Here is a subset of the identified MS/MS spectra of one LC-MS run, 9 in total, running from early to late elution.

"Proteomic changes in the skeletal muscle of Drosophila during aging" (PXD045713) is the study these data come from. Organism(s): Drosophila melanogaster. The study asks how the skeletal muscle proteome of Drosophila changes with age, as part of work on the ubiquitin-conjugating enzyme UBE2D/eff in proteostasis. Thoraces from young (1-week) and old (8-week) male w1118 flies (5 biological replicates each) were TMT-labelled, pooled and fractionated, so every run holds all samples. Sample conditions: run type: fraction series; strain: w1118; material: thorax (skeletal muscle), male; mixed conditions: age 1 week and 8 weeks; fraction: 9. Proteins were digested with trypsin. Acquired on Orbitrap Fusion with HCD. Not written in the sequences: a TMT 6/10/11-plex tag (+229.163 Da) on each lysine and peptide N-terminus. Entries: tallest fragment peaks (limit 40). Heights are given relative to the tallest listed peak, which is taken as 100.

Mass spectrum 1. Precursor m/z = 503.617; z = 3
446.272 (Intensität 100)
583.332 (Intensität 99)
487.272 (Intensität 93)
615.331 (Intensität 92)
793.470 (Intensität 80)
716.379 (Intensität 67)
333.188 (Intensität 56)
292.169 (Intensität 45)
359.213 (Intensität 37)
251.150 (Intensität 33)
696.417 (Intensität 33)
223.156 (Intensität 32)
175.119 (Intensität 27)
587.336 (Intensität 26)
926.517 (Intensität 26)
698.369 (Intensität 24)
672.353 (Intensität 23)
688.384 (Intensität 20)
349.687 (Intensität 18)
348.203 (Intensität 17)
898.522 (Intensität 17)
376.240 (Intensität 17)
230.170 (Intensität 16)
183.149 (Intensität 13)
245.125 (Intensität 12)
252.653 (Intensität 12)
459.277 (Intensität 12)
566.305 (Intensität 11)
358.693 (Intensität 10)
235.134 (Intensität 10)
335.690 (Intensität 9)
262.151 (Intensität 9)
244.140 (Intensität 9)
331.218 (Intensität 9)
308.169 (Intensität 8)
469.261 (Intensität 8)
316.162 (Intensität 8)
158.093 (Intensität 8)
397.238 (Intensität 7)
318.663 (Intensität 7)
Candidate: EQQTPLHIASR
Match confidence: 0.99
Formula: C62[13C]4H110N19[15N]O20
Ions assigned: 175.119 = y1 +R, 262.151 = y2 +S, 333.188 = y3 +A, 446.272 = y4 +I, 583.332 = y5 +H, 292.169 = y5++, 696.417 = y6 +L, 793.470 = y7 +P, 397.238 = y7++, 359.213 = b1 +E, 487.272 = b2 +Q, 615.331 = b3 +Q, 716.379 = b4 +T, 926.517 = b6 +PL, 158.093 = y1-NH3, 244.140 = y2-H2O, 245.125 = y2-NH3, 316.162 = y3-NH3, 566.305 = y5-NH3, 469.261 = b2-H2O, 698.369 = b4-H2O, 331.218 = a1, 459.277 = a2, 587.336 = a3, 688.384 = a4, 898.522 = a6, 223.156 = internal-LH-CO, 251.150 = internal-LH, 348.203 = internal-PLH, 230.170 = cleaved tag

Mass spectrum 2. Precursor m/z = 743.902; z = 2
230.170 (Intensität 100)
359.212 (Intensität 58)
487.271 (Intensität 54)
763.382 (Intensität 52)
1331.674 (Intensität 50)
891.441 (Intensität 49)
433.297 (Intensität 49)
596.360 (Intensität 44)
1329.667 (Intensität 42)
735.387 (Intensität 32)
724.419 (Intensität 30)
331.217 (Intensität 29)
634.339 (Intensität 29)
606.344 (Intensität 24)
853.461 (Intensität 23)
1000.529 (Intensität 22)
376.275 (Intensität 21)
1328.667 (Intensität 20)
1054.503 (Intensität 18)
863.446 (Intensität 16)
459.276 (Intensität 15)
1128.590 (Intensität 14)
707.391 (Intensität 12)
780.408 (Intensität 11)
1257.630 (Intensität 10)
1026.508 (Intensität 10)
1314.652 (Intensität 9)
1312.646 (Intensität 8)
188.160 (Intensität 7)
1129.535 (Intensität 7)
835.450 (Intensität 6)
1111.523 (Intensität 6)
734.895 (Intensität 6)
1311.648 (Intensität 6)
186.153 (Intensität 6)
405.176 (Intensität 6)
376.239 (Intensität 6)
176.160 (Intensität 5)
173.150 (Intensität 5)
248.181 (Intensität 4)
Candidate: EQFEQYGK
Match confidence: 0.99
Formula: C62[13C]8H105N13[15N]2O20
Ions assigned: 376.275 = y1 +K, 433.297 = y2 +G, 596.360 = y3 +Y, 724.419 = y4 +Q, 853.461 = y5 +E, 1000.529 = y6 +F, 1128.590 = y7 +Q, 359.212 = b1 +E, 487.271 = b2 +Q, 634.339 = b3 +F, 763.382 = b4 +E, 891.441 = b5 +Q, 1054.503 = b6 +Y, 1111.523 = b7 +G, 707.391 = y4-NH3, 835.450 = y5-H2O, 331.217 = a1, 459.276 = a2, 606.344 = a3, 863.446 = a5, 1026.508 = a6, 734.895 = prec-H2O++, 735.387 = prec-NH3++, 405.176 = internal-QFE, 230.170 = cleaved tag

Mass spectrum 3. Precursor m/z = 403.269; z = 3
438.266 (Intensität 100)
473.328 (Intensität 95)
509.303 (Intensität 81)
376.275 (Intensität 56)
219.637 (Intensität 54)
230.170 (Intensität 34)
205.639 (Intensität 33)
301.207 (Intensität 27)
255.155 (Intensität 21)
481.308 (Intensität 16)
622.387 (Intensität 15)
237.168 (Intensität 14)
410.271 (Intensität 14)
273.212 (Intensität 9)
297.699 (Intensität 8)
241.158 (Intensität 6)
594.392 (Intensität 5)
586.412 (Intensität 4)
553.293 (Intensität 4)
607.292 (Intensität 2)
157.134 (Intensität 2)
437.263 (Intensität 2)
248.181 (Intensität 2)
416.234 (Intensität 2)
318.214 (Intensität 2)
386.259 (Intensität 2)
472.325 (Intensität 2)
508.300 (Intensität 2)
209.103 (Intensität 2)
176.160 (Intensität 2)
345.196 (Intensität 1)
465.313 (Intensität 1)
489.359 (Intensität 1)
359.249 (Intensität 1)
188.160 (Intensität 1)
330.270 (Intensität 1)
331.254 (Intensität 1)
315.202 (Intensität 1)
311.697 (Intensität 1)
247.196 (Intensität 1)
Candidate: AHALLPK
Match confidence: 0.99
Formula: C51[13C]8H100N12[15N]2O12
Ions assigned: 376.275 = y1 +K, 473.328 = y2 +P, 237.168 = y2++, 586.412 = y3 +L, 301.207 = b1 +A, 438.266 = b2 +H, 219.637 = b2++, 509.303 = b3 +A, 255.155 = b3++, 622.387 = b4 +L, 311.697 = b4++, 359.249 = y1-NH3, 273.212 = a1, 410.271 = a2, 481.308 = a3, 594.392 = a4, 209.103 = internal-HA, 230.170 = cleaved tag

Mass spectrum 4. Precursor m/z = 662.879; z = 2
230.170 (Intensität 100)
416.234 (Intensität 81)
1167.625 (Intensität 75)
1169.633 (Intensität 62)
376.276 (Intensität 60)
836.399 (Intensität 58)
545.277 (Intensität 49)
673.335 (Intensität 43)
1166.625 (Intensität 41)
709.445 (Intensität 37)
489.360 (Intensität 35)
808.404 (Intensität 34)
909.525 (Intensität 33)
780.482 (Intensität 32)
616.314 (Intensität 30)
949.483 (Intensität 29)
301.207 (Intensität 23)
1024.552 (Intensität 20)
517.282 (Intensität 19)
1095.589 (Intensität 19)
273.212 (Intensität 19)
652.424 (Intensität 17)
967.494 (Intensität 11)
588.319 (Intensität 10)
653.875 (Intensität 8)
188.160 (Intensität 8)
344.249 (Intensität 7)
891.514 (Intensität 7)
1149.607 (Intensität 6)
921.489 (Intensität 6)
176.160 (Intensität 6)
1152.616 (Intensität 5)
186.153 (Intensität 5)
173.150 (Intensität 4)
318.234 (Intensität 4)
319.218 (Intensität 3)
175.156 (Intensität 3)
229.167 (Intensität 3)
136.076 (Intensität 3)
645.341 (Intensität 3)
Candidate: ADEAGYLK
Match confidence: 0.99
Formula: C54[13C]8H99N11[15N]2O18
Ions assigned: 376.276 = y1 +K, 489.360 = y2 +L, 652.424 = y3 +Y, 709.445 = y4 +G, 780.482 = y5 +A, 909.525 = y6 +E, 1024.552 = y7 +D, 301.207 = b1 +A, 416.234 = b2 +D, 545.277 = b3 +E, 616.314 = b4 +A, 673.335 = b5 +G, 836.399 = b6 +Y, 949.483 = b7 +L, 891.514 = y6-H2O, 273.212 = a1, 517.282 = a3, 588.319 = a4, 645.341 = a5, 808.404 = a6, 921.489 = a7, 653.875 = prec-H2O++, 136.076 = imm(Y), 230.170 = cleaved tag

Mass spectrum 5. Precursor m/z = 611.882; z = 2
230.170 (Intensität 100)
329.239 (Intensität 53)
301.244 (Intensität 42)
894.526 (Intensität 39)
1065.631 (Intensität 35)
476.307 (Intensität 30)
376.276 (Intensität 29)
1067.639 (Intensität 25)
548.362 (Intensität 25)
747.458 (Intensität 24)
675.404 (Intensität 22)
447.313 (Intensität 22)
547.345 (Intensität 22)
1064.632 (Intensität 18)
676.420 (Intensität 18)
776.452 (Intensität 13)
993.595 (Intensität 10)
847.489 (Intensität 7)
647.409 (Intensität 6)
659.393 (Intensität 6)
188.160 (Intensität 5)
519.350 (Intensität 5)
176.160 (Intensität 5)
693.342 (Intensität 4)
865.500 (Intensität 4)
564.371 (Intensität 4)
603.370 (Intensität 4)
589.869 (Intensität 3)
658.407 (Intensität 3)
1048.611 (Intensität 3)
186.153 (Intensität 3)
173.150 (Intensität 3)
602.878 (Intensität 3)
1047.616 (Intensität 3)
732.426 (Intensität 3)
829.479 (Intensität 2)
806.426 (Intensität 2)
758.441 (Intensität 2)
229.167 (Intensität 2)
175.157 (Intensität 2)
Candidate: VFAQTAK
Match confidence: 0.99
Formula: C51[13C]8H97N11[15N]2O14
Ions assigned: 376.276 = y1 +K, 447.313 = y2 +A, 548.362 = y3 +T, 676.420 = y4 +Q, 747.458 = y5 +A, 894.526 = y6 +F, 329.239 = b1 +V, 476.307 = b2 +F, 547.345 = b3 +A, 675.404 = b4 +Q, 776.452 = b5 +T, 847.489 = b6 +A, 658.407 = y4-H2O, 659.393 = y4-NH3, 758.441 = b5-H2O, 829.479 = b6-H2O, 301.244 = a1, 519.350 = a3, 647.409 = a4, 602.878 = prec-H2O++, 603.370 = prec-NH3++, 230.170 = cleaved tag

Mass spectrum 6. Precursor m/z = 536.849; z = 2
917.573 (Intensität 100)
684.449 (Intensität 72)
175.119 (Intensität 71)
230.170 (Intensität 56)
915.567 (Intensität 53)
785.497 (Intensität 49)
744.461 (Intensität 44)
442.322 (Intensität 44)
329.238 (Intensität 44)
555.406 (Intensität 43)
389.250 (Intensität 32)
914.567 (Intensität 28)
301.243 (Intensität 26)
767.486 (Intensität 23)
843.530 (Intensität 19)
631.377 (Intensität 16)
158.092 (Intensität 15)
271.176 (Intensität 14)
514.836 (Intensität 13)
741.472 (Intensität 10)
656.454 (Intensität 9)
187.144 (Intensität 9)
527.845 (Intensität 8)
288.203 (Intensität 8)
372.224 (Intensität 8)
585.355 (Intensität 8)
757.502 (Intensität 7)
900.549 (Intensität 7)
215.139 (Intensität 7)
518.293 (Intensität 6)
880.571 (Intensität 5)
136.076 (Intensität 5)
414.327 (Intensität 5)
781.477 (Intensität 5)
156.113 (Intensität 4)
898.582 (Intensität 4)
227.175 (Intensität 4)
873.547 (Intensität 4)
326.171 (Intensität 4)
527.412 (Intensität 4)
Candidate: VILETLR
Match confidence: 0.99
Formula: C46[13C]4H90N11[15N]O13
Ions assigned: 175.119 = y1 +R, 288.203 = y2 +L, 389.250 = y3 +T, 518.293 = y4 +E, 631.377 = y5 +L, 744.461 = y6 +I, 329.238 = b1 +V, 442.322 = b2 +I, 555.406 = b3 +L, 684.449 = b4 +E, 785.497 = b5 +T, 898.582 = b6 +L, 158.092 = y1-NH3, 271.176 = y2-NH3, 372.224 = y3-NH3, 767.486 = b5-H2O, 880.571 = b6-H2O, 301.243 = a1, 414.327 = a2, 527.412 = a3, 656.454 = a4, 757.502 = a5, 527.845 = prec-H2O++, 187.144 = internal-TL-CO, 215.139 = internal-TL, 227.175 = internal-IL, 230.170 = cleaved tag

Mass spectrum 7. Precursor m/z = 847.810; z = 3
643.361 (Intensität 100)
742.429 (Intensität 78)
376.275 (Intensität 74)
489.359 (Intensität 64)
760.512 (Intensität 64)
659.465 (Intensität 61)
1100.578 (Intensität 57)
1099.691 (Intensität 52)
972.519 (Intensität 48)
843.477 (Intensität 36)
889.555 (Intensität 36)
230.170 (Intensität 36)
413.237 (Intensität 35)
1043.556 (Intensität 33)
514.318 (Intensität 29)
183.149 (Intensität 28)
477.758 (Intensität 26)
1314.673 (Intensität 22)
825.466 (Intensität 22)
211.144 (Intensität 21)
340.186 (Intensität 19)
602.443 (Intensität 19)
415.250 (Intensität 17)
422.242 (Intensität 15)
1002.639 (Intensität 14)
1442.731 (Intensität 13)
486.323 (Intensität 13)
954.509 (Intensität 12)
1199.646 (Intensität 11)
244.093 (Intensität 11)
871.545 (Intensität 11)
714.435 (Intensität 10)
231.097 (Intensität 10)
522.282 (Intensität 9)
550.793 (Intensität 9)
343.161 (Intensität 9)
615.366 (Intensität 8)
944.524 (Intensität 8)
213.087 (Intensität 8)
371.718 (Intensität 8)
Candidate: ANVEVTEAGVDQPLETGLLK
Match confidence: 0.99
Formula: C106[13C]8H191N25[15N]2O37
Ions assigned: 376.275 = y1 +K, 489.359 = y2 +L, 602.443 = y3 +L, 659.465 = y4 +G, 760.512 = y5 +T, 889.555 = y6 +E, 1002.639 = y7 +L, 1099.691 = y8 +P, 415.250 = b2 +AN, 514.318 = b3 +V, 643.361 = b4 +E, 742.429 = b5 +V, 843.477 = b6 +T, 972.519 = b7 +E, 1043.556 = b8 +A, 1100.578 = b9 +G, 1199.646 = b10 +V, 1314.673 = b11 +D, 1442.731 = b12 +Q, 871.545 = y6-H2O, 825.466 = b6-H2O, 954.509 = b7-H2O, 486.323 = a3, 615.366 = a4, 714.435 = a5, 944.524 = a7, 183.149 = internal-PL-CO, 211.144 = internal-PL, 213.087 = internal-TE-H2O, 231.097 = internal-TE, 244.093 = internal-DQ, 340.186 = internal-PLE, 343.161 = internal-NVE, 230.170 = cleaved tag

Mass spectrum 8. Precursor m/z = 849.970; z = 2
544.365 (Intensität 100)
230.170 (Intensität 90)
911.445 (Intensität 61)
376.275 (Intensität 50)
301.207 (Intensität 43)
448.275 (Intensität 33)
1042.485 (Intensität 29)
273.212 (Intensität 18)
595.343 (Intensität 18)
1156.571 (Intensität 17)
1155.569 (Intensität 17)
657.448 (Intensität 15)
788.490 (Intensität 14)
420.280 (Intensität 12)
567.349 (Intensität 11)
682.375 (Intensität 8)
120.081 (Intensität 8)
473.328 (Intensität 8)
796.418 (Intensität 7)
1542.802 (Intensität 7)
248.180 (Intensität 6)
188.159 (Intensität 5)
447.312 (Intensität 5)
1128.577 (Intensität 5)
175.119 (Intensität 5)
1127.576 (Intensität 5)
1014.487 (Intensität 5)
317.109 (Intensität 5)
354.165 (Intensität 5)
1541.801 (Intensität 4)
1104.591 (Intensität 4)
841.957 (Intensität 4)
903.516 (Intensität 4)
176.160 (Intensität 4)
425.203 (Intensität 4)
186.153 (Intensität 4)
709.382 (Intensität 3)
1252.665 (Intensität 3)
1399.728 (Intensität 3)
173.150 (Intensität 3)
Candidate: AFFSNDMLPAK
Match confidence: 0.99
Formula: C73[13C]8H125N15[15N]2O20S
Ions assigned: 376.275 = y1 +K, 447.312 = y2 +A, 544.365 = y3 +P, 657.448 = y4 +L, 788.490 = y5 +M, 903.516 = y6 +D, 1104.591 = y8 +SN, 301.207 = b1 +A, 448.275 = b2 +F, 595.343 = b3 +F, 682.375 = b4 +S, 796.418 = b5 +N, 911.445 = b6 +D, 1042.485 = b7 +M, 1155.569 = b8 +L, 273.212 = a1, 420.280 = a2, 567.349 = a3, 1014.487 = a7, 1127.576 = a8, 317.109 = internal-SND, 120.081 = imm(F), 230.170 = cleaved tag, 1128.577 = a8 iso1, 1156.571 = b8 iso1

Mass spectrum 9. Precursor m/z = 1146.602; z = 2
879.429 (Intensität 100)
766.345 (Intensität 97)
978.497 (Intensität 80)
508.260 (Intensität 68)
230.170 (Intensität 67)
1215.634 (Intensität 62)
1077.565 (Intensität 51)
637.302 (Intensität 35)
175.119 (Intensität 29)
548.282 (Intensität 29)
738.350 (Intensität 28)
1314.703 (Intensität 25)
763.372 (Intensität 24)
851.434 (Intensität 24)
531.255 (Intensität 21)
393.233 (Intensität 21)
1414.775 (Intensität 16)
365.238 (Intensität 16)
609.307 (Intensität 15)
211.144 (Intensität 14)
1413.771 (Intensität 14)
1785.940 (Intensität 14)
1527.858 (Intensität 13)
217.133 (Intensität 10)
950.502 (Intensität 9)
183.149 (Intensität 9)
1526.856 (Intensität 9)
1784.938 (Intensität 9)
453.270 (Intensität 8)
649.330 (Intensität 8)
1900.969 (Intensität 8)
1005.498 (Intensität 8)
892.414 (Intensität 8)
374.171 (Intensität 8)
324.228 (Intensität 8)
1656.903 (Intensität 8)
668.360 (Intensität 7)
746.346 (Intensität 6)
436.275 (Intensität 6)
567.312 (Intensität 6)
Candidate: YDEELVVPIIENTPFER
Match confidence: 0.99
Formula: C102[13C]4H163N22[15N]O33
Ions assigned: 175.119 = y1 +R, 548.282 = y4 +PFE, 649.330 = y5 +T, 763.372 = y6 +N, 892.414 = y7 +E, 1005.498 = y8 +I, 1215.634 = y10 +PI, 1314.703 = y11 +V, 1413.771 = y12 +V, 1526.856 = y13 +L, 1784.938 = y15 +EE, 393.233 = b1 +Y, 508.260 = b2 +D, 637.302 = b3 +E, 766.345 = b4 +E, 879.429 = b5 +L, 978.497 = b6 +V, 1077.565 = b7 +V, 531.255 = y4-NH3, 746.346 = y6-NH3, 365.238 = a1, 609.307 = a3, 738.350 = a4, 851.434 = a5, 950.502 = a6, 183.149 = internal-PI-CO, 211.144 = internal-PI, 324.228 = internal-PII, 374.171 = internal-PFE, 453.270 = internal-PIIE, 567.312 = internal-PIIEN, 668.360 = internal-PIIENT, 230.170 = cleaved tag, 1414.775 = y12 iso1, 1527.858 = y13 iso1, 1785.940 = y15 iso1